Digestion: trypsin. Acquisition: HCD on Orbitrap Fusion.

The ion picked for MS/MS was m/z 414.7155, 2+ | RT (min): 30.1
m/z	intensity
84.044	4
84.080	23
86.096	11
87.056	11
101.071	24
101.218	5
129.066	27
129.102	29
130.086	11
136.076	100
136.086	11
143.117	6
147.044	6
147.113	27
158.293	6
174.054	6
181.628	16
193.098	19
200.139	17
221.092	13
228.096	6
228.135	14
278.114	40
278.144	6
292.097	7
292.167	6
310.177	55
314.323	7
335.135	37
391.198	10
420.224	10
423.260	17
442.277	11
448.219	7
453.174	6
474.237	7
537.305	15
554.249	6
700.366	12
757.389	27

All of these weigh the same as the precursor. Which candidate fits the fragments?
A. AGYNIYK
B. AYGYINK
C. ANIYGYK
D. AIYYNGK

A
Tally of matched b and y ions: 7 for A, 3 for B, 3 for C and 2 for D.

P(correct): 0.99
What each peak is: 84.08 = immonium K-NH3 | 86.10 = immonium L/I | 87.06 = immonium N | 101.07 = a2 | 129.07 = b2 | 129.10 = y1-H2O | 130.09 = y1-NH3 | 136.08 = immonium Y | 147.11 = y1 | 193.10 = internal GY-CO | 200.14 = internal NI-CO | 221.09 = internal GY | 228.14 = internal NI | 278.11 = internal YN | 292.17 = y2-H2O | 310.18 = y2 | 335.14 = internal GYN | 391.20 = internal YNI | 423.26 = y3 | 448.22 = internal GYNI | 537.31 = y4 | 700.37 = y5 | 757.39 = y6